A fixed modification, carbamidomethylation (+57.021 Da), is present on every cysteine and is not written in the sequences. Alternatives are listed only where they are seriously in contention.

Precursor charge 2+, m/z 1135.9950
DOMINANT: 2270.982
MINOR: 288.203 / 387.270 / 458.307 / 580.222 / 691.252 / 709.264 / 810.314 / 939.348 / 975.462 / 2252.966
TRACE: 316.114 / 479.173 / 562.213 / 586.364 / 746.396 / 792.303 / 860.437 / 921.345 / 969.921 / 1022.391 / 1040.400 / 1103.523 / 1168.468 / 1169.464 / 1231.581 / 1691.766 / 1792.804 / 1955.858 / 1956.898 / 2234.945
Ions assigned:
288.20  y(2)
387.27  y(3)
458.31  y(4)
586.36  y(5)
746.40  y(6)
860.44  y(7)
975.46  y(8)
1103.52  y(9)
1231.58  y(10)
1691.77  y(14)
1792.80  y(15)
1955.86  y(16)
316.11  b(3)
479.17  b(4)
580.22  b(5)
709.26  b(6)
810.31  b(7)
939.35  b(8)
1040.40  b(9)
1168.47  b(10)
969.92  y(16)-17^2
562.21  b(5)-18
691.25  b(6)-18
792.30  b(7)-18
921.35  b(8)-18
1022.39  b(9)-18
2270.98  p
1169.46  b(10) isotope
Potential peptides:
#1 DAEYTETETQQDNCQAVIR - 0.99
PTMs: only the fixed ones | Molecular formula: C91H143N27O39S | Calculated mass: 2269.9757 Da | Error: -0.1 ppm | Cleavages seen: 15 of 18 | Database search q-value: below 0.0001 | Neutral mass: 2269.975 Da | Order not fixed by the main ion series: D1-E3, I18-R19

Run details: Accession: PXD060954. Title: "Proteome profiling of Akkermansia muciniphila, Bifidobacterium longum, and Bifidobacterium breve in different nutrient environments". Biological source: Akkermansia muciniphila ATCC BAA-835. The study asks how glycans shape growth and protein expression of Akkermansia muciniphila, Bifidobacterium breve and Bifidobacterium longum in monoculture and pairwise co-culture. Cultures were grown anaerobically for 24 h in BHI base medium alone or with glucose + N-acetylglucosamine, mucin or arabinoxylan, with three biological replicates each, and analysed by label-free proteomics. The proteins had been digested by trypsin. Mass spectrometer: timsTOF Pro.